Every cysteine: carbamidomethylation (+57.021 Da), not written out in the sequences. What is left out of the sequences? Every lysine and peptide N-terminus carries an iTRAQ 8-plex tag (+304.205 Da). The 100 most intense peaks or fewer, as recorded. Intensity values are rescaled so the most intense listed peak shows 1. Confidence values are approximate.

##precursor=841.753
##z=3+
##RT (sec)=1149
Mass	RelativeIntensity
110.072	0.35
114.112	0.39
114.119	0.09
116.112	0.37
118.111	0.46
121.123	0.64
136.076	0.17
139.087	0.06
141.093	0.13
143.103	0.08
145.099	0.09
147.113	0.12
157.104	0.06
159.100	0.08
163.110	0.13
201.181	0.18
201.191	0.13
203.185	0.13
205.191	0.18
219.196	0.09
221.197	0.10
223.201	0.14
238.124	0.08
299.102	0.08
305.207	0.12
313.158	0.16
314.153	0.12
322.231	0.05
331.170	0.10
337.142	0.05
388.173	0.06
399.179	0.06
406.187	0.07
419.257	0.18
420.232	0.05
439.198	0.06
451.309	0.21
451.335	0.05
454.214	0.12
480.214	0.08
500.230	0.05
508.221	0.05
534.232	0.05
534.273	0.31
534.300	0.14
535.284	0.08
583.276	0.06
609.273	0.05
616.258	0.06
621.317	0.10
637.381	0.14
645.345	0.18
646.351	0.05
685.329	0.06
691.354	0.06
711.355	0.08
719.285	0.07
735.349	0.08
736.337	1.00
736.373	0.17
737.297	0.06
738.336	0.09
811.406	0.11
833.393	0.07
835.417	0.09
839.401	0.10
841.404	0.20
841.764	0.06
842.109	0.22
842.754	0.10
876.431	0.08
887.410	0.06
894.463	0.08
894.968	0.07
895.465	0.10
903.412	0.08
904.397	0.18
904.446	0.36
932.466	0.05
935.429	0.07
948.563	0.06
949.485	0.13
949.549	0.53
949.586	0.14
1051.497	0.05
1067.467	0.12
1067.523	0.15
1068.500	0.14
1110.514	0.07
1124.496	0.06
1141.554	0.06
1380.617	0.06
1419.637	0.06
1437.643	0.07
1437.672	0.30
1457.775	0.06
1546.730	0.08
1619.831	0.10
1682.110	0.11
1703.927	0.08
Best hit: NDSDPAYGQQGHPNTWK
Probability: 0.99
PTMs: only the fixed ones
Formula: C96[13C]14H163N31[15N]2O35
Share of listed intensity explained: 46%
Cleavages seen: 11 of 16
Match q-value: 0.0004
Protein's organism: Felis catus
Residues whose order the peaks leave open: Y7-G8, P13-W16
Fragment assignments: imm. H 110.07, reporter 114.11, reporter 114.12, reporter 116.11, reporter 118.11, reporter 121.12, imm. Y 136.08, b_1 419.26, y_1 451.31, b_2 534.27, y_6-NH3²⁺ 535.28, b_3 621.32, y_9-H2O²⁺ 691.35, b_4 736.34, b_5 833.39, a_6 876.43, b_6-NH3 887.41, y_13²⁺ 894.46, y_13²⁺ M+1 894.97, y_13²⁺ M+2 895.47, b_6 904.45, b_15-NH3²⁺ 935.43, y_5 949.55, b_8 1124.50, b_10 1380.62, b_11-H2O 1419.64, b_11 1437.64, y_11 1619.83

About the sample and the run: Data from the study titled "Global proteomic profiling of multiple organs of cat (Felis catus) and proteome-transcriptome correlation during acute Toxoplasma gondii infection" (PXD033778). Sample species: Felis catus. Sample details: time: 7 days post-infection. Digestion protease: trypsin. Analysis was carried out on TripleTOF 5600.